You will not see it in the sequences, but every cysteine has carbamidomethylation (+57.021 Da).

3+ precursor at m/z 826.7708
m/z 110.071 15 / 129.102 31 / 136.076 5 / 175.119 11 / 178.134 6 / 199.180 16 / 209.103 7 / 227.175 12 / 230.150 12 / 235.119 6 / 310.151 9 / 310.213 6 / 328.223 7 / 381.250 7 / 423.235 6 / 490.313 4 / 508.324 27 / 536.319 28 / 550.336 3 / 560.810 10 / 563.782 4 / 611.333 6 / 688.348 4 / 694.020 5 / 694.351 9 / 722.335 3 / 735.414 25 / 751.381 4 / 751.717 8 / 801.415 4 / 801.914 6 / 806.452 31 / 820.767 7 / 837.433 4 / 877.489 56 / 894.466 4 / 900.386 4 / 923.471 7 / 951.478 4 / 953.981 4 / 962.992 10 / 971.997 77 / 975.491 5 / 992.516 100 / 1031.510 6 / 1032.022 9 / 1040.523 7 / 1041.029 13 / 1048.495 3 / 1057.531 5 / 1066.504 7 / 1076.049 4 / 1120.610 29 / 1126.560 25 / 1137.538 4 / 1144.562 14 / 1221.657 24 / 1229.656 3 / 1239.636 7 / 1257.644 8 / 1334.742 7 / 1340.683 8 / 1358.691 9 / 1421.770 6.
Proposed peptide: LLTAHPSSSYSLTKDAAGQYVLR (99%)
Formula: C110H176N30O35; Calculated monoisotopic mass: 2477.2914 Da; Share of listed intensity explained: 88%; Bond coverage: 16 of 22; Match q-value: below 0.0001; Observed mass: 2477.291 Da
Peak annotations: y1 175.12; y4 550.34; y6 735.41; y7 806.45; y8 877.49; y9 992.52; y10 1120.61; y10^2 560.81; y11 1221.66; y11^2 611.33; y12 1334.74; y13 1421.77; y17^2 923.47; y18^2 972.00; y19^2 1040.52; y20^2 1076.05; y21^2 1126.56; y21^3 751.38; b2 227.18; b3 328.22; b5 536.32; b9 894.47; b10 1057.53; b11 1144.56; b12 1257.64; b13 1358.69; b15^2 801.42; y9-NH3 975.49; y18-H2O^2 962.99; y19-NH3^2 1032.02; b3-H2O 310.21; b4-H2O 381.25; b11-H2O^2 563.78; b12-H2O 1239.64; b13-H2O 1340.68; a2 199.18; a5 508.32; a12 1229.66; prec-H2O^3 820.77; AH internal 209.10; TK internal 230.15; HP internal 235.12; TAH internal 310.15; LTAH internal 423.24; imm(H) 110.07; imm(Y) 136.08; y21^3 M+1 751.72; b15^2 M+1 801.91; y19^2 M+1 1041.03

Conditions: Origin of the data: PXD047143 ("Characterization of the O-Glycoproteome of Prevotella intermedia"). The sample derives from Prevotella intermedia ATCC 25611 = DSM 20706. Experimental condition: strain: ATCC 25611. Protein digestion was performed with trypsin. Recorded on Orbitrap Fusion Lumos.